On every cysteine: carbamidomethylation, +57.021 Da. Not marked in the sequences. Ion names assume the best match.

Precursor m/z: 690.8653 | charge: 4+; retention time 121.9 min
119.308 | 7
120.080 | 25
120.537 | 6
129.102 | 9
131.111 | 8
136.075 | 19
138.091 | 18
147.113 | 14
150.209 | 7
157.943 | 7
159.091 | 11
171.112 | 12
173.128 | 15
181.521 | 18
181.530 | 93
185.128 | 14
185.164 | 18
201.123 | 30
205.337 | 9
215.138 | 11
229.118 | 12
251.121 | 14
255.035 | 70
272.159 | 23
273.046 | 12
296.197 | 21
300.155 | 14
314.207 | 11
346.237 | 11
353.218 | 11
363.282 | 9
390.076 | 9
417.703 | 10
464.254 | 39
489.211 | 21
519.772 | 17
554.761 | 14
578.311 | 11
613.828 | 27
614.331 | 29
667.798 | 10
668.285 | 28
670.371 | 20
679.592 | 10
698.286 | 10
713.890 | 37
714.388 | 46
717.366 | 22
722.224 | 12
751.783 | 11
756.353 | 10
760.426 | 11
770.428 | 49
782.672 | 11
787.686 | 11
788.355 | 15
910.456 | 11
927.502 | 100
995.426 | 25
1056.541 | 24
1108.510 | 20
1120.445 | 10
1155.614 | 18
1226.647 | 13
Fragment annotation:
147.113  y1 +K
717.366  y6
927.502  y8 +PL
464.254  y8++
1056.541  y9 +E
1155.614  y10 +V
578.311  y10++
1226.647  y11 +A
613.828  y11++
670.371  y12++ +L
713.890  y13++ +S
770.428  y14++ +L
668.285  b5
995.426  b8 +PTE
1108.510  b9 +L
129.102  y1-H2O
519.772  y9-H2O++
251.121  a2
171.112  int(AV)
173.128  int(LS-CO)
185.128  int(LA)
201.123  int(LS)
215.138  int(LT)
229.118  int(VE)
272.159  int(SLA)
296.197  int(LLS-H2O)
300.155  int(AVE)
314.207  int(LLS)
120.080  imm(F)
614.331  y11++ M+1
714.388  y13++ M+1
Plausible peptides:
  MFQNFPTELLLSLAVEPLTANFHK	99%
Modifications: none
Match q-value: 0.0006
Protein: Gamma-glutamyl hydrolase (GGH, Q92820)
Protein's organism: Homo sapiens
Order not fixed by the main ion series: M1-F5, P6-E8, P17-L18, T19-H23

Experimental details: Derived from Homo sapiens. The study improves an in vivo crosslinking mass spectrometry workflow using the azide-tagged crosslinker DSBSO, combining affinity enrichment on DBCO magnetic beads with size exclusion chromatography to map protein-protein interactions. Whole K562 cells or their nuclear extracts were crosslinked in replicates, and several SEC fractions per sample were analysed by LC-MS. Experimental condition: strain: K562; material: whole cells; treatment: in vivo crosslinking with DSBSO; dose: 2 mM DSBSO; extract: DBCO bead affinity enrichment of crosslinked peptides, size exclusion fractionation; fraction: SEC fraction 10. Protease: trypsin. Fragmentation: HCD; instrument: Orbitrap Eclipse.